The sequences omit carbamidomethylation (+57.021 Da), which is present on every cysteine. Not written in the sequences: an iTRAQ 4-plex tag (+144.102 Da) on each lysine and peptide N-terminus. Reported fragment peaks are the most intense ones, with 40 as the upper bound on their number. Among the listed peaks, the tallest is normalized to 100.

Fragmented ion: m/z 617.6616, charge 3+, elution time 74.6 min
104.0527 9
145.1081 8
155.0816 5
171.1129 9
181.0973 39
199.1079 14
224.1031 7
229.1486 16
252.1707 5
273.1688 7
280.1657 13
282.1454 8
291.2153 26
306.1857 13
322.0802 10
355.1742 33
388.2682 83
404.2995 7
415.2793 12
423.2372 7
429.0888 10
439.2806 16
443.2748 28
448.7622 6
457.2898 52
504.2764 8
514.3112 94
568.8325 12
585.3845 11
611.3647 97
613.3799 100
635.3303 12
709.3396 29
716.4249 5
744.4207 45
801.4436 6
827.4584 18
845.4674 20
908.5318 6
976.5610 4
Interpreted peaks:
ion	m/z
y1 +K	291.2153
y2 +P	388.2682
y5 +PGS[Phospho]	709.3396
y5 2+	355.1742
b1 +Q	273.1688
b3 +GI	443.2748
b4 +A	514.3112
b5 +V	613.3799
b6 +M	744.4207
b7 +T	845.4674
y3-H3PO4	457.2898
y3-H3PO4 2+	229.1486
y5-H3PO4	611.3647
y5-H3PO4 2+	306.1857
y8-H3PO4	908.5318
b7-H2O	827.4584
a3	415.2793
a5	585.3845
a6	716.4249
int. PG	155.0816
int. GI	171.1129
int. TP-H2O	181.0973
int. TP	199.1079
int. PGS[Phospho]	322.0802
imm(M)	104.0527
intact tag	145.1081
Leading candidate: QGIAVMTPTVPGS[Phospho]PK (confidence 99%)
Elemental formula: C73[13C]6H136N19[15N]2O25PS
Calculated monoisotopic mass: 1849.9617 Da
Backbone bonds with an ion: 9 of 14
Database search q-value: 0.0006
Taxon: Homo sapiens
Neutral mass: 1849.963 Da

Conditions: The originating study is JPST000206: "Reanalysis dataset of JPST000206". Species: Homo sapiens. Experimental condition: strain: HCT116; material: cells; extract: IMAC phosphopeptide enrichment; itraq mix: metastatic clone (116, 117) and non-metastatic parent clone (114, 115). The peptides come from proteins digested with trypsin. The peptides were measured on LTQ Orbitrap Velos.